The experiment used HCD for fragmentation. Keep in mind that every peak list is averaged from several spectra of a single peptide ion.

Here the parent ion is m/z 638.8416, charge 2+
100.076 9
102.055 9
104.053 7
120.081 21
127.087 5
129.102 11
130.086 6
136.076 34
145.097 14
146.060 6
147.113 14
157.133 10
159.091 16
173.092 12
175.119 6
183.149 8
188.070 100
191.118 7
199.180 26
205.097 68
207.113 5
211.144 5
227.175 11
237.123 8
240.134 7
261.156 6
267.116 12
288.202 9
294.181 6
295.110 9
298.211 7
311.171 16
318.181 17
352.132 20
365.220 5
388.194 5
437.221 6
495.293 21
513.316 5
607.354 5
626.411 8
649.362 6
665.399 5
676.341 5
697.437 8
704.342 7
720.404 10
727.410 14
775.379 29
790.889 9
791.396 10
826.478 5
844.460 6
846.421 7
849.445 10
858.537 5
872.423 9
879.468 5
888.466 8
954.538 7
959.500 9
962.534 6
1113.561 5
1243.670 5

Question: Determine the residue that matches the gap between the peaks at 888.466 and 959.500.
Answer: The distance between the peaks is 71.034, which fits the residue mass of alanine (A), 71.037.

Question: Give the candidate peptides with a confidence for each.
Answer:
1) MYGLPAAAIAIW [0.99]

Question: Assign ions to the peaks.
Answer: 205.10 = y1, 318.18 = y2, 295.11 = b2, 352.13 = b3, 704.34 = b7, 775.38 = b8, 888.47 = b9, 959.50 = b10, 267.12 = a2, 676.34 = a7, 240.13 = int(PAA), 298.21 = int(IAI), 311.17 = int(PAAA), 495.29 = int(PAAAIA), 104.05 = M immonium, 136.08 = Y immonium, 159.09 = W immonium

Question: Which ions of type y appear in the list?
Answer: y1 and y2.

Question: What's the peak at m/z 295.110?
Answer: m/z 295.110 is assigned as b2, that is, the first 2 residues (MY), charge 1+.

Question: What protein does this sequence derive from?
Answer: PTS system glucose-specific EIICB component (ptsG, P69786), residues 258 to 269.

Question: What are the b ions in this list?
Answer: b2, b3, b7, b8, b9 and b10.